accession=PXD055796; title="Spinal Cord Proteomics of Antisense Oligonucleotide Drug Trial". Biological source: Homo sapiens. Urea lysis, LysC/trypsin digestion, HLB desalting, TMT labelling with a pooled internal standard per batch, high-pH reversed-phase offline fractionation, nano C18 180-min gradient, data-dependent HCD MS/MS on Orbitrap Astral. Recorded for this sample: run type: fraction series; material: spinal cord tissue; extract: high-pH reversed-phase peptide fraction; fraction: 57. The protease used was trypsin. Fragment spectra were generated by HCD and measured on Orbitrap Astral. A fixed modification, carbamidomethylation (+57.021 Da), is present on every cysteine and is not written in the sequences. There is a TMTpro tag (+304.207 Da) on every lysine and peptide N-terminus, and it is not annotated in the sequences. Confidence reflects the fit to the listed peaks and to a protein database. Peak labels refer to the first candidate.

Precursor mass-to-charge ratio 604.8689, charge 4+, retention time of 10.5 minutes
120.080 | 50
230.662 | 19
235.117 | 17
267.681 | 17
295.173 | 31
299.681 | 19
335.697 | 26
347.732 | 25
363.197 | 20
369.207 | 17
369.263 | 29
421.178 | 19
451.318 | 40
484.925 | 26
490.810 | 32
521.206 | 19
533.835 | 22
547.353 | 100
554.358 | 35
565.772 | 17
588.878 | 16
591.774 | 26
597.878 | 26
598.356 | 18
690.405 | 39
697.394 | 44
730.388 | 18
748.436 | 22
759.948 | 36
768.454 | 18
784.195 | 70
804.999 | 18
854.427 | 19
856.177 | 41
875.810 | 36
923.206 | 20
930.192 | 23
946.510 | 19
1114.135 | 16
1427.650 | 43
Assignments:
ion	m/z
y(1)	451.318
y(2)	598.356
y(2)(2+)	299.681
y(4)	768.454
b(1)(2+)	369.263
b(3)(2+)	490.810
b(4)(2+)	547.353
b(5)(2+)	597.878
y(2)-CH4SO(2+)	267.681
b(5)-H2O(2+)	588.878
b(8)-NH3(2+)	759.948
Potential peptides:
- KGWLTINNIGIM(+15.99)K (very high)
Elemental formula: C92[13C]21H189N21[15N]6O27S
Calculated mass: 2415.4494 Da
Intensity explained: 31%
Cleavages seen: 7 of 12
Neutral mass: 2415.446 Da